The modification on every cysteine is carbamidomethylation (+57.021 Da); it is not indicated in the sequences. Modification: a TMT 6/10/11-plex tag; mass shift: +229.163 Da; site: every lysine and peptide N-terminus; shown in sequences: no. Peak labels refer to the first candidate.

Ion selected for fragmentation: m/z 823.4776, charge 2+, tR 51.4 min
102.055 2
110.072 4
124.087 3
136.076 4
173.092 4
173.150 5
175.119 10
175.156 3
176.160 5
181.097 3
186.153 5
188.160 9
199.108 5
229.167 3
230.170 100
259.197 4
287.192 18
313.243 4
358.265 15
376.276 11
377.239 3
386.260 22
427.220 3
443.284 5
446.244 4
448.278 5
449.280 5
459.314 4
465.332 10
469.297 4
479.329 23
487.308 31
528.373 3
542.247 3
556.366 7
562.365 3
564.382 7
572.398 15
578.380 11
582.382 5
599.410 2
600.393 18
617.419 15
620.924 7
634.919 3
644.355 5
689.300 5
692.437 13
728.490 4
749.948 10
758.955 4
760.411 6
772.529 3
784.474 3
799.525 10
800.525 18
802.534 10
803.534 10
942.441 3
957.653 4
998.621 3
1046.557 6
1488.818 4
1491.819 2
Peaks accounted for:
y6 689.300
y7 +K 1046.557
b1 +G 287.192
b2 +V 386.260
b3 +T 487.308
b4 +I 600.393
b5 +K 957.653
b5++ 479.329
b7++ +PT 578.380
b8++ +I 634.919
b9++ +D 692.437
b10++ +D 749.948
b3-H2O 469.297
b4-H2O 582.382
a1 259.197
a2 358.265
a3 459.314
a4 572.398
internal-PTID 427.220
internal-PTIDD 542.247
internal-KPT 556.366
Imm-E 102.055
whole tag 230.170
Ranking: {"GVTIKPTIDDE": "99%"}
Mods: only the fixed ones; Precursor mass error: +4.0 ppm; Bond coverage: 9 of 10; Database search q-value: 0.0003; Protein: Eukaryotic translation initiation factor 2 subunit 3, Y-linked (Eif2s3y, Q9Z0N2); Position in protein: 462-472; Residues the ladder does not order: P6-T7

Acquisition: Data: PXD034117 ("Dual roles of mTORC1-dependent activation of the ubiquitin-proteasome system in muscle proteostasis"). Source species: Mus musculus. Experimental condition: material: skeletal muscle. Peptides were generated by digestion with trypsin. Instrument | Q Exactive HF.